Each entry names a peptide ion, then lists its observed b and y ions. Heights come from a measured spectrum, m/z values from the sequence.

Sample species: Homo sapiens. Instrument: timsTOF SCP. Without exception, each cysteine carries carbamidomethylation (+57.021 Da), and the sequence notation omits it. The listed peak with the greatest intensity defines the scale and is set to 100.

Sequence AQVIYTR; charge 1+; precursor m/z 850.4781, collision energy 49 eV
676.366:67 b6
651.382:88 y5
575.319:73 b5
552.314:78 y4
439.230:82 y3
412.255:91 b4
299.171:100 b3

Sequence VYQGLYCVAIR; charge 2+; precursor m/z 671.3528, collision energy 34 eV
1079.567:46 y9
1054.503:32 b9
951.508:46 y8
894.487:45 y7
781.403:58 y6
724.366:90 b6
618.339:72 y5
458.309:100 y4
448.219:31 b4
391.198:43 b3
359.240:84 y3
288.203:63 y2

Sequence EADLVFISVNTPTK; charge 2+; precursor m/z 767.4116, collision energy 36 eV
1333.736:5 y12
1218.709:41 y11
1105.625:10 y10
1006.557:78 y9
974.519:24 b9
875.451:22 b8
859.488:33 y8
788.419:25 b7
746.404:100 y7
675.335:71 b6
659.372:35 y6
560.304:26 y5
528.266:34 b5
446.261:39 y4
429.198:50 b4
345.213:50 y3
316.114:29 b3